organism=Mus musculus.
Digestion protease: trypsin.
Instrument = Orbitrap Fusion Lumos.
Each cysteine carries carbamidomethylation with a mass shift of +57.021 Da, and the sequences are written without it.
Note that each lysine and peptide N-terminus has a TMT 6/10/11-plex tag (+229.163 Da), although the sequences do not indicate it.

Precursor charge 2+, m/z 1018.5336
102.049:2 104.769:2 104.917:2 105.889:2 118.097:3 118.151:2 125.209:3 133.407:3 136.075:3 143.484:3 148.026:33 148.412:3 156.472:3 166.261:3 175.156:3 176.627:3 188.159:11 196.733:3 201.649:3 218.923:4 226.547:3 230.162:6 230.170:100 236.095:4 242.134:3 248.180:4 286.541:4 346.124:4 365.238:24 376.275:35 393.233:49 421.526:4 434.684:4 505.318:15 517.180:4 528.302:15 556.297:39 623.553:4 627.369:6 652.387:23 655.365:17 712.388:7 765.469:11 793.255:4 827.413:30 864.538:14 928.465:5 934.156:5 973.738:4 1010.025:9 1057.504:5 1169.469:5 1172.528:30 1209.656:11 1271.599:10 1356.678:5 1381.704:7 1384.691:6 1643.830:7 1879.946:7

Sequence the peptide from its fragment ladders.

The precursor ion at m/z 1018.5336 carries charge 2+, so its neutral mass is 2035.053 Da.

y ladder (C-terminus first), start = water + proton (19.018):
y1 376.275: +357.257 = K(+229.16)
y2 505.318: +129.043 = E
y3 652.387: +147.069 = F
y4 765.469: +113.082 = L/I
y5 864.538: +99.069 = V
y? 1209.656: +345.118 = residues not identified by this step
y? 1381.704: +172.048 = a gap that could be D + G
y? 1643.830: +262.126 = a gap that could be V + Y
Gap from the last y ion to MH+: 392.23 = Y with the terminal +229.16

Reading from the N-terminal end, the b series starts at a proton (1.007):
b1 393.233: +392.226 = Y with the terminal +229.16
b2 556.297: +163.064 = Y
b3 655.365: +99.068 = V
b4 712.388: +57.023 = G
b5 827.413: +115.025 = D
b6 928.465: +101.052 = T
b7 1057.504: +129.039 = E
b8 1172.528: +115.024 = D
b9 1271.599: +99.071 = V
b10 1384.691: +113.092 = L/I
Final b -> MH+ less water: 633.36 = residues not identified by this step

The matching peptide is YYVGDTEDVLFEK; 2035.056 Da is its calculated mass. The mass differences alone cannot distinguish L from I.

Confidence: 99%
Marked peaks: 230.170 (tag ion); 393.233 (b1); 556.297 (b2); 376.275 (y1); 827.413 (b5); 1172.528 (b8); 365.238 (a1); 652.387 (y3); 655.365 (b3); 528.302 (a2); 505.318 (y2); 864.538 (y5); 765.469 (y4); 1209.656 (y8); 1271.599 (b9); 1010.025 (parent-17^2); 712.388 (b4); 1643.830 (y12); 1381.704 (y10); 1384.691 (b10); 627.369 (a3); 1057.504 (b7); 928.465 (b6); 346.124 (int. DTE); 136.075 (imm Y)